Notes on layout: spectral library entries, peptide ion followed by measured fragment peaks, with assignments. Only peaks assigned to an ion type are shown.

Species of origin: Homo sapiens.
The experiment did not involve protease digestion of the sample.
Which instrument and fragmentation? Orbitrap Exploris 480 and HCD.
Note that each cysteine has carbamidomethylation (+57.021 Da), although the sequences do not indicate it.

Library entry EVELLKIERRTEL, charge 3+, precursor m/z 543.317
700.418 [1000] "y11²⁺"
579.354 [576] "y9²⁺"
635.896 [501] "y10²⁺"
201.124 [485] "a2"
522.812 [369] "y8²⁺"
537.314 [345] "prec-H2O³⁺"
691.909 [182] "y11-NH3²⁺"
691.412 [159] "y11-H2O²⁺"
211.108 [122] "b2-H2O"
749.956 [102] "y12²⁺"
340.151 [86] "b3-H2O"
458.765 [82] "y7²⁺"
229.118 [80] "b2"
514.299 [72] "y8-NH3²⁺"
424.268 [54] "y10³⁺"
674.394 [53] "y5"
570.843 [51] "y9-NH3²⁺"
337.701 [40] "y5²⁺"
243.134 [40] "y2-H2O"
899.495 [39] "y7-NH3"
627.387 [37] "y10-NH3²⁺"
467.281 [37] "y11³⁺"
402.225 [31] "y6²⁺"
453.236 [30] "b4-H2O"
242.186 [26] "int. LK"
570.345 [22] "y9-H2O²⁺"
1027.583 [20] "y8-NH3"
Confidence: secure